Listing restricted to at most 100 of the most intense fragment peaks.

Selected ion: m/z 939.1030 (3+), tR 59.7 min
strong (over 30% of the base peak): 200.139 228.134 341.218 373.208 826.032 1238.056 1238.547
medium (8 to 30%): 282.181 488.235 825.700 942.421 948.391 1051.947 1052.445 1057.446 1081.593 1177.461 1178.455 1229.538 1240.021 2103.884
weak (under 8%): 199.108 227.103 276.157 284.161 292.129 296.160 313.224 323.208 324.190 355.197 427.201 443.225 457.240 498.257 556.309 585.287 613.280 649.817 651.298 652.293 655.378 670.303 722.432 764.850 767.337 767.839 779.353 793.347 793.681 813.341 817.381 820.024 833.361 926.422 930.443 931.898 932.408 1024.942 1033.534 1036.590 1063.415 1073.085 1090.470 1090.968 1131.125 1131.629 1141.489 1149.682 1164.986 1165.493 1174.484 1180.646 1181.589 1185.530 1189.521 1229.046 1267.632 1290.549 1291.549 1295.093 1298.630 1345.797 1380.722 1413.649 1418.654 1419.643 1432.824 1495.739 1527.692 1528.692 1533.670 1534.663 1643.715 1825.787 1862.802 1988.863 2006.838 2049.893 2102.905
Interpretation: NLIPPTMWGYDNDLKDYQYDPEK, 99%
Modified residues: none | Chemical formula: C128H183N29O41S | Theoretical neutral mass: 2814.2847 Da | Precursor mass error: +0.9 ppm | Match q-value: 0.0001 | Taxon: Photorhabdus laumondii
Labelled peaks: 1238.547 y20²⁺+i | 228.134 b2 | 200.139 a2 | 1238.056 y20²⁺ | 373.208 y3 | 341.218 b3 | 826.032 y20³⁺+i | 825.700 y20³⁺ | 1057.446 y8 | 942.421 y7 | 488.235 y4 | 1229.538 y20-NH3²⁺ | 1189.521 y19²⁺ | 227.103 internal PE | 651.298 y5 | 427.201 internal PPTM | 613.280 internal PPTMW | 1298.630 y10 | 323.208 b3-H2O | 324.190 b3-NH3 | 1528.692 y12+i | 1185.530 y9 | 1229.046 y20-H2O²⁺ | 779.353 y6 | 649.817 y10²⁺ | 1862.802 y15 | 1090.968 y17²⁺+i | 296.160 internal PPT | 1527.692 y12 | 199.108 internal PT | 932.408 y15²⁺+i | 1024.942 y16²⁺ | 1413.649 y11 | 813.341 y13-NH3²⁺ | 292.129 internal YQ | 931.898 y15²⁺ | 276.157 y2 | 355.197 y3-H2O | 652.293 y5+i | 313.224 a3 | 670.303 internal PPTMWG | 1090.470 y17²⁺

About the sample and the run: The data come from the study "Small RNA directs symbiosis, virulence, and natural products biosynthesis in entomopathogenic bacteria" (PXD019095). The sample under study is from Photorhabdus laumondii. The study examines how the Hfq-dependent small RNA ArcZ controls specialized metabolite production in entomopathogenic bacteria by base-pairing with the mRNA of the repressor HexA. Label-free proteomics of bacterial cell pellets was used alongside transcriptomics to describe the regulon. Cleaved with trypsin. The measurements were made on Q Exactive.